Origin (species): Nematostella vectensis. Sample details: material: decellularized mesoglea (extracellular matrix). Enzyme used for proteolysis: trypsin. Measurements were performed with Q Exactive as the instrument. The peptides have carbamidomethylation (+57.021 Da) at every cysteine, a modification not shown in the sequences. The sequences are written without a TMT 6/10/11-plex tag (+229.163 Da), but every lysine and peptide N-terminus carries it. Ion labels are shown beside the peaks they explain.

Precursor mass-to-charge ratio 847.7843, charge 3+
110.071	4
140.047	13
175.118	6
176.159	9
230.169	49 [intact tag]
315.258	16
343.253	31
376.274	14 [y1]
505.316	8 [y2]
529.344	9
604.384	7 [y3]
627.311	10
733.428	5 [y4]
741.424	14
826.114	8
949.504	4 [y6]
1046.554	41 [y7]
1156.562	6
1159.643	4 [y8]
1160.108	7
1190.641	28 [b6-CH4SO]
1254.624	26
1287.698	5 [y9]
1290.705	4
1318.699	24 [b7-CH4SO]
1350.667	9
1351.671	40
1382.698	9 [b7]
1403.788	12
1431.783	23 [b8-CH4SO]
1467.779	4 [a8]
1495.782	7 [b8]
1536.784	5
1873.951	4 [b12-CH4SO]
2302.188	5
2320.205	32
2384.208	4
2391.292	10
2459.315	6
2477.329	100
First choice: M[Oxidation]EEFKDQLPSEEVEK
P(correct): 99%
Also possible: n/a
Molecular formula: C103[13C]12H184N21[15N]3O37S; Calculated monoisotopic mass: 2540.3289 Da; Intensity explained: 38%; Backbone bonds with an ion: 8 of 14